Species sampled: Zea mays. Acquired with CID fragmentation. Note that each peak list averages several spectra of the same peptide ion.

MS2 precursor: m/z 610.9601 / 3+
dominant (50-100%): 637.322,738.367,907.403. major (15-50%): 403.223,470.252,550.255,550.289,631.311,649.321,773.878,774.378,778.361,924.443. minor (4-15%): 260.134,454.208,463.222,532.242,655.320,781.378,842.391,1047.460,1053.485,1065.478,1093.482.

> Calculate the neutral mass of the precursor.
Neutral mass = 3 × (m/z − 1.00728) = 1829.858 Da.

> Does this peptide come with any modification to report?
No reportable modification.

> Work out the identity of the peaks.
[(403.223, "y3"), (454.208, "b8++"), (463.222, "b4"), (532.242, "b5-H2O"), (550.255, "b5"), (550.289, "y4"), (631.311, "b6-H2O"), (637.322, "y5"), (649.321, "b6"), (655.320, "int(PLSVEE)"), (738.367, "y6"), (778.361, "b7"), (907.403, "b8"), (924.443, "y7"), (1053.485, "y8"), (1065.478, "a9"), (1093.482, "b9")]

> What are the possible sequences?
DHPLSVEEWTSFLDR 99%

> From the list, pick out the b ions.
b4, b5, b6, b7, b8 and b9.

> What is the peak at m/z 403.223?
m/z 403.223 is identified as y3, representing the last 3 residues (LDR), charge 1+.

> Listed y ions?
y3, y4, y5, y6, y7 and y8.